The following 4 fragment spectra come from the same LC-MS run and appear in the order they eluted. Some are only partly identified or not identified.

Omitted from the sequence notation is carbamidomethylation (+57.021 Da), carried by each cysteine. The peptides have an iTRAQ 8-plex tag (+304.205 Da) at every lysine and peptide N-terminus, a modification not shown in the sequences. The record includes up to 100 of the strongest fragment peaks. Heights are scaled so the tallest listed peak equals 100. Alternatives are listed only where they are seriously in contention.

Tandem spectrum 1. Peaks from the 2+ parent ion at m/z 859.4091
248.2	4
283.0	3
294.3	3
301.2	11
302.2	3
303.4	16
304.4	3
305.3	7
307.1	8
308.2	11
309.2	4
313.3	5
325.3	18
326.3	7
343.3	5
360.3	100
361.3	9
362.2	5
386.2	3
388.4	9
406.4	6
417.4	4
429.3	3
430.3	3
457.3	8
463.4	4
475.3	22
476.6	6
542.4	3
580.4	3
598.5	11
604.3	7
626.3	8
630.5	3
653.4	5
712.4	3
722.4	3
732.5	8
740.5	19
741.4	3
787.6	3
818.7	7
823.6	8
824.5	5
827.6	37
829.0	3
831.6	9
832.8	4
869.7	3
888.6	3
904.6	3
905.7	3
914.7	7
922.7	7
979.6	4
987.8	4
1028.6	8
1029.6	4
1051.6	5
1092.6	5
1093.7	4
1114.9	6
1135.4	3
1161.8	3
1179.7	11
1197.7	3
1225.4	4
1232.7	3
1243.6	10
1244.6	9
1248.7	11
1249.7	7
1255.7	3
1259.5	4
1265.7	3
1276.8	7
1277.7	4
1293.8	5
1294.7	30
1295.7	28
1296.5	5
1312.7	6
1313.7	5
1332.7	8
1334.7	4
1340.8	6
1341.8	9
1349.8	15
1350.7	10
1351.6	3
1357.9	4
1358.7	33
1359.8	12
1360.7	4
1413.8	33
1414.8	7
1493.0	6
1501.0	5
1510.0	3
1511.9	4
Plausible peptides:
#1 TGYNM[+15.9949]VQEN[+0.9840]GQR [99%]
Mods: oxidation on M5 and deamidation on N9
Elemental formula: C63[13C]7H112N21[15N]O26S
Precursor error: -0.4 ppm
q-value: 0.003
Ion assignments:
| m/z | ion |
|---|---|
| 360.3 | y3 |
| 1358.7 | b9 |
| 475.3 | y4 |
| 740.5 | b4 |
| 303.4 | y2 |
| 1359.8 | b9 iso1 |
| 598.5 | a3 |
| 1243.6 | b8 |
| 1244.6 | b8 iso1 |
| 831.6 | y7 |
| 1341.8 | b9-17 |
| 361.3 | y3 iso1 |
| 457.3 | y4-18 |
| 732.5 | y6 |
| 626.3 | b3 |
| 604.3 | y5 |
| 406.4 | b1 |
| 1312.7 | y11 |
| 1340.8 | b9-18 |
| 1313.7 | y11 iso1 |
| 1092.6 | y9 |
| 343.3 | y3-17 |
| 832.8 | y7 iso1 |
| 463.4 | b2 |
| 741.4 | b4 iso1 |
| 722.4 | b4-18 |
| 1255.7 | y10 |

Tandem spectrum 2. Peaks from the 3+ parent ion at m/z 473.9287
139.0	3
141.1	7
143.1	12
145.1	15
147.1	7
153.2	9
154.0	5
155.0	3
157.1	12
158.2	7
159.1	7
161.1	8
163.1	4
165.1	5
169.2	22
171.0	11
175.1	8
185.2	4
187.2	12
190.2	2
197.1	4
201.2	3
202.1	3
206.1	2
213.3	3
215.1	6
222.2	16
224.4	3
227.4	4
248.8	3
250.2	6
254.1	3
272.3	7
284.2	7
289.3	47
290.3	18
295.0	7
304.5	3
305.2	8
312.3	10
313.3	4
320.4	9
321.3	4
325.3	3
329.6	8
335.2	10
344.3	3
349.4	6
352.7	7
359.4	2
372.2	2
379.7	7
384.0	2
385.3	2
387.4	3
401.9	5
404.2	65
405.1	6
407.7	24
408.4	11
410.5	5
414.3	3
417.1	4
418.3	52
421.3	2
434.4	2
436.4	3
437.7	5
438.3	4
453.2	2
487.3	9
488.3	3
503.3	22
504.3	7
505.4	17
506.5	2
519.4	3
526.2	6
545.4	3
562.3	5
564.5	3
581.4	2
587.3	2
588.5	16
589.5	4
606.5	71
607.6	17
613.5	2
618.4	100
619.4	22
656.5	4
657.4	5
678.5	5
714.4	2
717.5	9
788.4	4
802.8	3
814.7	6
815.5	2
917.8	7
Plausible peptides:
#1 ISTPVDVN[+0.9840]NR [90%]
#2 ISTPVDVNN[+0.9840]R [10%]
These differ only in where the modification sits.
Mods: deamidation on N8
Elemental formula: C53[13C]7H102N17[15N]O21
Precursor error: -2.1 ppm
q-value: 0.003
Ion assignments, taking the likeliest candidate:
| m/z | ion |
|---|---|
| 618.4 | y5 |
| 606.5 | b3 |
| 404.2 | y3 |
| 418.3 | b1 |
| 289.3 | y2 |
| 407.7 | y7^2 |
| 619.4 | y5 iso1 |
| 503.3 | y4 |
| 505.4 | b2 |
| 607.6 | b3 iso1 |
| 588.5 | b3-18 |
| 145.1 | y2^2 |
| 157.1 | y1-18 |
| 487.3 | b2-18 |
| 717.5 | y6 |
| 504.3 | y4 iso1 |
| 405.1 | y3 iso1 |
| 589.5 | b3-18 iso1 |
| 488.3 | b2-18 iso1 |
| 506.5 | b2 iso1 |

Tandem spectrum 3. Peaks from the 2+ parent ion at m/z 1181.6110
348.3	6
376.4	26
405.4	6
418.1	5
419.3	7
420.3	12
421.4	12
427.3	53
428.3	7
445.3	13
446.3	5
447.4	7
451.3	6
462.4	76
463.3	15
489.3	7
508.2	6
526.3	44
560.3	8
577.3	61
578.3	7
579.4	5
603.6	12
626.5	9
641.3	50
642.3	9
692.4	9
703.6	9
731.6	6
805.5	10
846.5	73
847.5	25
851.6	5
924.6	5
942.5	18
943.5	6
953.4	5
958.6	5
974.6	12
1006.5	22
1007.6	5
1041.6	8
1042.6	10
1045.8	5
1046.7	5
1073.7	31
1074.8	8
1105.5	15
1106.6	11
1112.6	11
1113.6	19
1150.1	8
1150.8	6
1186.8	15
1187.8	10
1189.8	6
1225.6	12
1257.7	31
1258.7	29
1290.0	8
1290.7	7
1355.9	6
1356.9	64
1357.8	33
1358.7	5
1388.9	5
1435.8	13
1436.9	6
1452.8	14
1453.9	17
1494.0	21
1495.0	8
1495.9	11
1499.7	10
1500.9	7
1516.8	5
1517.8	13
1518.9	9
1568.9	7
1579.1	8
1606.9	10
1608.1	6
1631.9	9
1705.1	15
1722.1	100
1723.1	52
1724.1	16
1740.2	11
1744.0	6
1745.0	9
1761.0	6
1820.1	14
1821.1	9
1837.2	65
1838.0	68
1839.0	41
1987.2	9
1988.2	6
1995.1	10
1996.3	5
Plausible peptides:
#1 ALNQDQVIAVHIDN[+0.9840]GFM[+15.9949]R [99%]
Mods: deamidation on N14 and oxidation on M17
Elemental formula: C95[13C]7H164N29[15N]O32S
Precursor error: +0.9 ppm
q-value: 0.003
Ion assignments:
| m/z | ion |
|---|---|
| 1722.1 | b13 |
| 846.5 | b5 |
| 1838.0 | b14 iso1 |
| 1837.2 | b14 |
| 1356.9 | b10 |
| 1723.1 | b13 iso1 |
| 641.3 | y5 |
| 526.3 | y4 |
| 1357.8 | b10 iso1 |
| 1257.7 | b9 |
| 1073.7 | b7 |
| 1258.7 | b9 iso1 |
| 376.4 | b1 |
| 847.5 | b5 iso1 |
| 1006.5 | y8 |
| 1494.0 | b11 |
| 1105.5 | y9 |
| 1705.1 | b13-17 |
| 1186.8 | b8 |
| 1820.1 | b14-17 |
| 974.6 | b6 |
| 603.6 | b3 |
| 1106.6 | y9 iso1 |
| 1187.8 | b8 iso1 |
| 1499.7 | y13-17 |
| 1606.9 | b12 |
| 1987.2 | y17 |
| 1821.1 | b14-17 iso1 |
| 1631.9 | y14 |
| 642.3 | y5 iso1 |
| 1074.8 | b7 iso1 |
| 1495.0 | b11 iso1 |
| 1500.9 | y13-17 iso1 |
| 489.3 | b2 |
| 348.3 | a1 |
| 1608.1 | b12 iso1 |
| 451.3 | y3-18 |
| 1988.2 | y17 iso1 |
| 731.6 | b4 |
| 1516.8 | y13 |
| 1007.6 | y8 iso1 |

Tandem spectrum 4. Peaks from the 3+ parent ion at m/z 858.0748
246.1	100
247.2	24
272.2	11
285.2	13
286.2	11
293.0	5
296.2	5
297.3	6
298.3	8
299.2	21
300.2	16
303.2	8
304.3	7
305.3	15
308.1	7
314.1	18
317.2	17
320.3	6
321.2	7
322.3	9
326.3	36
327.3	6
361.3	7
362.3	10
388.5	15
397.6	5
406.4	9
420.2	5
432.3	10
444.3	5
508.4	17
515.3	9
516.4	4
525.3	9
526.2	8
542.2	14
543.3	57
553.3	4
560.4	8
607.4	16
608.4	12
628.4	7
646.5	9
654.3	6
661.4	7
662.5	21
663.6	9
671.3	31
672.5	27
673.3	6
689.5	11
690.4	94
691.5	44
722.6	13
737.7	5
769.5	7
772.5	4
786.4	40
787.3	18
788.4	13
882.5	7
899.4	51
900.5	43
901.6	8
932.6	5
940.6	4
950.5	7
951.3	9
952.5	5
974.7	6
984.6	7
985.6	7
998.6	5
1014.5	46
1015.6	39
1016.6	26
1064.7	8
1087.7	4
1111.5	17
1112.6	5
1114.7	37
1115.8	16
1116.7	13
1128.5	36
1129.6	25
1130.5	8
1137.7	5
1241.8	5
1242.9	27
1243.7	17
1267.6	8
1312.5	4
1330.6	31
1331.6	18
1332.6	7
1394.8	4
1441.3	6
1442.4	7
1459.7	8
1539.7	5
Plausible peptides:
#1 THFPLDVQW[+15.9949]NDLDYM[+15.9949]DAR [75%]
Ion assignments:
| m/z | ion |
|---|---|
| 246.1 | y2 |
| 690.4 | b3 |
| 543.3 | b2 |
| 899.4 | y7 |
| 1014.5 | y8 |
| 691.5 | b3 iso1 |
| 786.4 | y6 |
| 1114.7 | b7 |
| 1128.5 | y9 |
| 1330.6 | y10 |
| 671.3 | y5 |
| 1242.9 | b8 |
| 1129.6 | y9 iso1 |
| 662.5 | a3 |
| 787.3 | y6 iso1 |
| 1331.6 | y10 iso1 |
| 508.4 | y4 or b6^2 |
| 1111.5 | y9-17 |
| 1243.7 | b8 iso1 |
| 1115.8 | b7 iso1 |
| 272.2 | b2^2 |
| 406.4 | b1 |
| 951.3 | b13^2 |
| 525.3 | b2-18 |
| 515.3 | a2 |
| 769.5 | b4-18 |
| 361.3 | y3 |
| 654.3 | y5-17 |
| 1112.6 | y9-17 iso1 |
| 1539.7 | y12-18 |

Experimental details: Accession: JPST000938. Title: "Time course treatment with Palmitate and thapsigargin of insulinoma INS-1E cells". Organism of origin: Rattus rattus. Experimental condition: material: INS-1E insulinoma cells; strain: INS-1E. Protease for the digest: trypsin. Acquisition details: instrument LTQ Orbitrap Velos, fragmentation CID. Fragment m/z values are accurate only to about 0.5.